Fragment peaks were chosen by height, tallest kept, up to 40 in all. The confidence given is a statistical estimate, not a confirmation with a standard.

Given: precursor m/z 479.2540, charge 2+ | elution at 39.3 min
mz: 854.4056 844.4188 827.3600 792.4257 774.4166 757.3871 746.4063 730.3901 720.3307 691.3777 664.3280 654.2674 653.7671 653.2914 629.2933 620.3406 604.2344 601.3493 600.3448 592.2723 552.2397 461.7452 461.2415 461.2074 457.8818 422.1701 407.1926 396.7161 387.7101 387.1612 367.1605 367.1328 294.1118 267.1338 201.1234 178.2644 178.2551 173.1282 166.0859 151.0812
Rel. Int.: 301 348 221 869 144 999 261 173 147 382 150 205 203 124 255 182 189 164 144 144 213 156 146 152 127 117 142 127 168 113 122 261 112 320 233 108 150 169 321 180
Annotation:
* 166.0859 = y1 +F
* 267.1338 = y2 +T
* 629.2933 = y6
* 757.3871 = y7 +K
* 844.4188 = y8 +S
* 201.1234 = b2 +LS
* 620.3406 = b6
* 691.3777 = b7 +A
* 792.4257 = b8 +T
* 396.7161 = b8++
* 774.4166 = b8-H2O
* 387.7101 = b8-H2O++
* 173.1282 = a2
Call: LSKYGAATF 0.99
PTMs: none | Precursor error: -3.4 ppm | Backbone bonds with an ion: 6 of 8 | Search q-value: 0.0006 | Protein: Alpha-2-macroglobulin (A2M, P01023) | Neutral mass: 956.493 Da | Residues the ladder does not order: Y4-A6

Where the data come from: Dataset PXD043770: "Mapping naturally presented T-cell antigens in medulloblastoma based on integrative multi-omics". Derived from Homo sapiens. The workflow contained no protease digestion step. Instrument: Orbitrap Fusion Lumos (fragmentation by CID).